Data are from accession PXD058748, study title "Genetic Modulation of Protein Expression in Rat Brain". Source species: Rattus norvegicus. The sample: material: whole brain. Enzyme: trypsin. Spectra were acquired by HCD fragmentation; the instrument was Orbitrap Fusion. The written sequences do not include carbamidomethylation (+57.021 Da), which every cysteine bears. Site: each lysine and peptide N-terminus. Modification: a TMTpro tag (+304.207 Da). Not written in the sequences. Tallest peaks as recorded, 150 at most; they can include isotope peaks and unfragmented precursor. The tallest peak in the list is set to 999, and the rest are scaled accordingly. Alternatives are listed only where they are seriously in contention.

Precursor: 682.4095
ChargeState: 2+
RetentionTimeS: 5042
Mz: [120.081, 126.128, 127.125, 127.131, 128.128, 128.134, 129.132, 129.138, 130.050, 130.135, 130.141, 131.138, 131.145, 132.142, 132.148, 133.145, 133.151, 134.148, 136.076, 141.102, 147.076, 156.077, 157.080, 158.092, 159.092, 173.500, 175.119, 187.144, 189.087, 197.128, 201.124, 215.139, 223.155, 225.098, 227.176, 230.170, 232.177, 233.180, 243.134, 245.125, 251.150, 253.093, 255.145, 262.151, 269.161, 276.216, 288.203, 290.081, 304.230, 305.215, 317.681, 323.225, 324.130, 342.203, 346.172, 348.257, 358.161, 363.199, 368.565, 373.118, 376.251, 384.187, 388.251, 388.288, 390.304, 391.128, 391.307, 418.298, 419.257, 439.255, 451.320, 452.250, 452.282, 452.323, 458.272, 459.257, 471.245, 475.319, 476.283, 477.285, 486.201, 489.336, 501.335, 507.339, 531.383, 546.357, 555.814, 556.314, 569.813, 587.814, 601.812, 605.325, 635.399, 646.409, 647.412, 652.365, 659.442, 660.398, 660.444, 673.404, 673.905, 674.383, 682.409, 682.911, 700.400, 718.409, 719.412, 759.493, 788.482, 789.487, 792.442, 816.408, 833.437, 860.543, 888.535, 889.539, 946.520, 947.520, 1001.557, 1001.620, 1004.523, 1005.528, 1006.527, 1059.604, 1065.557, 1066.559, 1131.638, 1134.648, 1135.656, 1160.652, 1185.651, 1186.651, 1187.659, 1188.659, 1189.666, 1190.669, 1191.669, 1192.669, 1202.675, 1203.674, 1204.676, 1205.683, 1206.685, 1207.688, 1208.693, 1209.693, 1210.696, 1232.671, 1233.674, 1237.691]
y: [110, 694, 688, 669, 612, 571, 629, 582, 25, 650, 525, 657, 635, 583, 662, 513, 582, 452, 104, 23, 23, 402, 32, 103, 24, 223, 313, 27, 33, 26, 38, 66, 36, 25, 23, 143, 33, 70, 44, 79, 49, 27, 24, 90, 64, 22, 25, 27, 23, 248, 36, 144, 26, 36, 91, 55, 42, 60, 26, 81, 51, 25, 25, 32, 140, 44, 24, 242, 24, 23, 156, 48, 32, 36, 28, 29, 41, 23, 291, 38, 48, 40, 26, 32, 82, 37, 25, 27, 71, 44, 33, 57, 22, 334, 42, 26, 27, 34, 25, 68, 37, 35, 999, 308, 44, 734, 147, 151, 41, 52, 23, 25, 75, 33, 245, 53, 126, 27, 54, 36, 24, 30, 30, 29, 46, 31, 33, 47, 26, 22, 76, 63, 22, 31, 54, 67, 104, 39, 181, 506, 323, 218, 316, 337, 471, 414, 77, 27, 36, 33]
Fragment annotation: y1 +R = 175.119; y2 +S = 262.151; y3 +T = 363.199; y4 +L = 476.283; y5 +E = 605.325; y6 +L = 718.409; y7 +D = 833.437; y8 +L = 946.520; b1 +L = 418.298; b2 +L = 531.383; b3 +D = 646.409; b4 +L = 759.493; b5 +E = 888.535; b6 +L = 1001.620; y1-NH3 = 158.092; y2-NH3 = 245.125; y3-NH3 = 346.172; y4-H2O = 458.272; y4-NH3 = 459.257; y6-H2O = 700.400; y7-NH3 = 816.408; a1 = 390.304; a5 = 860.543; precursor-H2O++ = 673.404; precursor++ = 682.409; int(LDL) = 342.203; int(DLE) = 358.161; int(LDLE) = 471.245; intact tag = 305.215; tag reporter = 126.128; tag reporter = 127.125; tag reporter = 127.131; tag reporter = 128.128; tag reporter = 128.134; tag reporter = 129.132; tag reporter = 129.138; tag reporter = 130.135; tag reporter = 130.141; tag reporter = 131.138; tag reporter = 131.145; tag reporter = 132.142; tag reporter = 132.148; tag reporter = 133.145; tag reporter = 133.151; tag reporter = 134.148; a1 13C = 391.307; y4 13C = 477.285; b3 13C = 647.412; precursor-H2O++ 13C = 673.905; precursor++ 13C = 682.911; y6 13C = 719.412; b5 13C = 889.539; y8 13C = 947.520
Top hit: LLDLELTSR
Match probability: 0.99
Modified residues: only the fixed ones | Elemental formula: C54[13C]7H107N13[15N]2O19 | Precursor mass error: +0.1 ppm | Share of listed intensity explained: 68% | Bond coverage: 8 of 8 | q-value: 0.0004 | Order not fixed by the main ion series: none